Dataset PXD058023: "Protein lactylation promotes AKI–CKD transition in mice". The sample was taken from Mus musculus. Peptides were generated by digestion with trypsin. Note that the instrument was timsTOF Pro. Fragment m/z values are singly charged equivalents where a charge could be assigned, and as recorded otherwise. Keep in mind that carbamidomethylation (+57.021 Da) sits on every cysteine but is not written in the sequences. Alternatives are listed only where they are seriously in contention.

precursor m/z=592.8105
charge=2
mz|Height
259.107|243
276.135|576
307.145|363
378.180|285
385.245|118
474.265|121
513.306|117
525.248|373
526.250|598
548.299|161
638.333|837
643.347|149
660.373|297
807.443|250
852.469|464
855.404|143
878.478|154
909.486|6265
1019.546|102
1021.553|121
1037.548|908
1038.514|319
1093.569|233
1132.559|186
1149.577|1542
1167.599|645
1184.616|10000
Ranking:
  FQGK[+86.0368]LFACK, 0.90
Modified residues: hydroxyisobutyrylation on K4
Calculated monoisotopic mass: 1183.6060 Da
Share of listed intensity explained: 85%
Bonds covered: 8 of 8
Observed mass: 1183.606 Da
Peak identities: 259.107 b2-NH3 | 276.135 b2 | 307.145 y2 | 378.180 y3 | 385.245 GK[+86.0368]L internal | 513.306 QGK[+86.0368]L internal | 525.248 y4 | 638.333 y5 | 643.347 b5-NH3 | 660.373 b5 | 807.443 b6 | 852.469 y6 | 878.478 b7 | 909.486 y7 | 1037.548 y8 | 1038.514 b8 | 1184.616 precursor